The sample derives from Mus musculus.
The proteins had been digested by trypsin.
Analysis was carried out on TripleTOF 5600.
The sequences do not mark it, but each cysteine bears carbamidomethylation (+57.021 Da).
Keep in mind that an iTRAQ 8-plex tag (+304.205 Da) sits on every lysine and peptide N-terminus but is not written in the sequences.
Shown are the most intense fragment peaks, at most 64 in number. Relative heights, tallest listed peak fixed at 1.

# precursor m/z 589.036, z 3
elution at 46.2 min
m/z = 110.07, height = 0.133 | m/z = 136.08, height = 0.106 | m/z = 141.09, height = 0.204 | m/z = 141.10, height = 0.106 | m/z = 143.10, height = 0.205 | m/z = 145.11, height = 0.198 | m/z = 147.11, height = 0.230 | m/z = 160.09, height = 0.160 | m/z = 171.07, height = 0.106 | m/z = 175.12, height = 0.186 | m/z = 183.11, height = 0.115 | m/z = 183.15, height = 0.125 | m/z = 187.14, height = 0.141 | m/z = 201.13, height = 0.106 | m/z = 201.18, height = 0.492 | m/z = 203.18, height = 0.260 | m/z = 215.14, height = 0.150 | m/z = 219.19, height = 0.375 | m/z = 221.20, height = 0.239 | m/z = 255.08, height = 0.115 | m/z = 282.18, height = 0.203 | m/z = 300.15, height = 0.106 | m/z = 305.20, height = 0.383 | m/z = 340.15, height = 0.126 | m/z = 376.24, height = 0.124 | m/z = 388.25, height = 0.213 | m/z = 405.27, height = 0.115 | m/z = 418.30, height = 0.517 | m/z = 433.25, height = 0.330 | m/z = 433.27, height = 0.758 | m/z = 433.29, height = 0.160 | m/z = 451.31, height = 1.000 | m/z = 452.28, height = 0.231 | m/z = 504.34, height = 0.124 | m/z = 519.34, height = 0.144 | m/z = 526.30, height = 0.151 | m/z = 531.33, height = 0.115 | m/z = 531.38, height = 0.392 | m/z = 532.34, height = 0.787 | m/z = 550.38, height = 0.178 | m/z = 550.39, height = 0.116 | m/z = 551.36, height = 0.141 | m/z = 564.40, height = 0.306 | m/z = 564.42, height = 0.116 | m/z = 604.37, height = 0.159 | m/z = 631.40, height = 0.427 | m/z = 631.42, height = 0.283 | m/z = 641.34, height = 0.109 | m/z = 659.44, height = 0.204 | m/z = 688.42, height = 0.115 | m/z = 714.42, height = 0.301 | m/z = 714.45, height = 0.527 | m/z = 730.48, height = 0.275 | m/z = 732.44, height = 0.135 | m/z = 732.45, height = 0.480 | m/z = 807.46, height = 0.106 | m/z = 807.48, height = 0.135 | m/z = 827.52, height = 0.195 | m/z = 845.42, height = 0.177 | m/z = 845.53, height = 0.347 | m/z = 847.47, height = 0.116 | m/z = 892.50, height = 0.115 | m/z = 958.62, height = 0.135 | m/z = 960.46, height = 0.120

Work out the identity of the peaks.
- y1+ +K, 451.31
- y2+ +L, 564.40
- y4+ +NE, 807.48
- b1+ +Q, 433.27
- b2+ +V, 532.34
- b3+ +V, 631.40
- b4+ +T, 732.45
- b5+ +L, 845.53
- b6+ +L, 958.62
- b5-H2O+, 827.52
- a1+, 405.27
- a2+, 504.34

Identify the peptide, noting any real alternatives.
QVVTLLNELK - 99%

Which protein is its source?
3-ketoacyl-CoA thiolase A, peroxisomal (Acaa1a, Q921H8), residues 386 to 395 (not unique: other genes encoding it, 1).

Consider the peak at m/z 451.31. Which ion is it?
The ion y1+ gives the peak at m/z 451.31; it corresponds to the last residue (K), charge 1+.

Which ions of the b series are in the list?
b1, b2, b3, b4, b5 and b6.

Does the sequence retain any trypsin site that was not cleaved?
No site was missed.